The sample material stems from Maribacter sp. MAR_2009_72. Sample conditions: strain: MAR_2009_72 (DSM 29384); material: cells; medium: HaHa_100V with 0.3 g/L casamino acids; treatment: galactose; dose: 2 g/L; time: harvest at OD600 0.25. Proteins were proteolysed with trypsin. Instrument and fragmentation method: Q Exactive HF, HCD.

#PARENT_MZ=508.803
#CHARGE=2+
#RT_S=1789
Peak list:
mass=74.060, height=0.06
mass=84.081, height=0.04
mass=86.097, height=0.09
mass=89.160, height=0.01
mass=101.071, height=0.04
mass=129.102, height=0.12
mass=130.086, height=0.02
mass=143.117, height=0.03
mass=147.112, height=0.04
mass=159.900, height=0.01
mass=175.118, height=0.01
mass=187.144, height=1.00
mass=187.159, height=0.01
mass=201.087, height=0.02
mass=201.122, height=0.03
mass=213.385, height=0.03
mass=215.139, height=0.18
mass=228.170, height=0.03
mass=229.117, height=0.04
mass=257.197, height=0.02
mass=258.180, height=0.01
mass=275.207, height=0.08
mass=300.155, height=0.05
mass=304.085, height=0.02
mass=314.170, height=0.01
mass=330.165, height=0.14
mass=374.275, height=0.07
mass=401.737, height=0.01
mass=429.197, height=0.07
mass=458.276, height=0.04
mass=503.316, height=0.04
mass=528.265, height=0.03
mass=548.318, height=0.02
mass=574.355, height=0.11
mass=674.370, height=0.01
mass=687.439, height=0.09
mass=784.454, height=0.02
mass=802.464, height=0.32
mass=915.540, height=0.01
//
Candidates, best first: {"TLDLAEVKK": "99%"}
Molecular formula: C45H81N11O15
Calculated mass: 1015.5914 Da
Cleavages seen: 8 of 8
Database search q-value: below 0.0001
Neutral mass: 1015.591 Da
Order not fixed by the main ion series: none
Labelled peaks: 147.11 (y1), 275.21 (y2), 374.28 (y3), 503.32 (y4), 574.36 (y5), 687.44 (y6), 802.46 (y7), 401.74 (y7^2), 915.54 (y8), 458.28 (y8^2), 215.14 (b2), 330.17 (b3), 129.10 (y1-H2O), 130.09 (y1-NH3), 257.20 (y2-H2O), 258.18 (y2-NH3), 784.45 (y7-H2O), 74.06 (a1), 187.14 (a2), 201.09 (int AE), 201.12 (int LD-CO), 228.17 (int VK), 229.12 (int LD), 300.16 (int DLA), 314.17 (int LAE), 429.20 (int DLAE), 84.08 (K-NH3 immonium), 86.10 (L/I immonium)